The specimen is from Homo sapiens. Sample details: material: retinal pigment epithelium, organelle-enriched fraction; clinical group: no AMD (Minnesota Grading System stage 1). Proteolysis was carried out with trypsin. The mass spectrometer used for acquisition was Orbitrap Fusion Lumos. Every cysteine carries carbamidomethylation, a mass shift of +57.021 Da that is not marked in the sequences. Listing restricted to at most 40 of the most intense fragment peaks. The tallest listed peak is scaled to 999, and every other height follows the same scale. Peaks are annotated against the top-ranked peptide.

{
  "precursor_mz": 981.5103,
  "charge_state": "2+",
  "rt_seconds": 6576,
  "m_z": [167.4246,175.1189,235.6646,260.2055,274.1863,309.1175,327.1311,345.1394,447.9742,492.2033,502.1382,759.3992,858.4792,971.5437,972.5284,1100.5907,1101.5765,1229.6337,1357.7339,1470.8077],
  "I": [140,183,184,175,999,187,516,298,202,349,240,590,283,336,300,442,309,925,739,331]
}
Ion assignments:
175.1189  y1
274.1863  y2
327.1311  b3-H2O
345.1394  b3
492.2033  b4
759.3992  y7
858.4792  y8
971.5437  y9
1100.5907  y10
1229.6337  y11
1357.7339  y12
1470.8077  y13
Proposed sequence: ESQFLKEELVAAVEDVR (confidence 0.99)
PTMs: none
Mass error: -2.3 ppm
Share of listed intensity explained: 78%
Cleavages seen: 10 of 16
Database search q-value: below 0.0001
Taxon: Homo sapiens
Neutral mass: 1961.006 Da